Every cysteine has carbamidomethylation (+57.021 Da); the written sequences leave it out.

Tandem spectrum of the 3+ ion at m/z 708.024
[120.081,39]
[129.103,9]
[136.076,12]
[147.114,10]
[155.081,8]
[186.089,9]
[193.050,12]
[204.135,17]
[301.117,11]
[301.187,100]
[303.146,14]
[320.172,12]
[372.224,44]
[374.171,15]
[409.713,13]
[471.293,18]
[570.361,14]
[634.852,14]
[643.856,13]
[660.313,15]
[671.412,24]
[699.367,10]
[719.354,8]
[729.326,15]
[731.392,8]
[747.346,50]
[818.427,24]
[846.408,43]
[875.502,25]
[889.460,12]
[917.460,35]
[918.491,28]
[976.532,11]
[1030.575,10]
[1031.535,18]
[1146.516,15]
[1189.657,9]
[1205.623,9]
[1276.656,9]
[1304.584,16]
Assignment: YRPENSVANDTGFTVVAPGK, probability 0.99
Chemical formula: C93H144N26O31; Calculated mass: 2121.0491 Da; Explained intensity: 79%; Cleavages seen: 15 of 19; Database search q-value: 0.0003; Measured neutral mass: 2121.050 Da
Annotation:
120.081,Imm-F
129.103,y(1)-H2O
136.076,Imm-Y
147.114,y(1)
155.081,internal PG
186.089,internal AN
204.135,y(2)
301.117,internal AND
301.187,y(3)
303.146,b(2)-NH3
320.172,b(2)
372.224,y(4)
374.171,b(6)++
471.293,y(5)
570.361,y(6)
660.313,b(5)
671.412,y(7)
729.326,b(6)-H2O
747.346,b(6)
846.408,b(7)
875.502,y(9)
889.460,a(8)
917.460,b(8)
976.532,y(10)
1146.516,b(10)
1205.623,y(12)
1276.656,y(13)
1304.584,b(12)

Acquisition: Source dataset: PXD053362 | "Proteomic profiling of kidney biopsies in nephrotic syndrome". Organism of origin: Homo sapiens. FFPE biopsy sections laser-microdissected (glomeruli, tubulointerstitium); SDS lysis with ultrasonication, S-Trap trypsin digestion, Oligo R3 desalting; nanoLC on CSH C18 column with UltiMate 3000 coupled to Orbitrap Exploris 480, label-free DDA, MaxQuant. Experimental condition: material: laser-microdissected kidney biopsy tissue (FFPE); clinical group: idiopathic nephrotic syndrome. enzyme=trypsin. The fragmentation method was HCD, and the measurements were made on Orbitrap Exploris 480.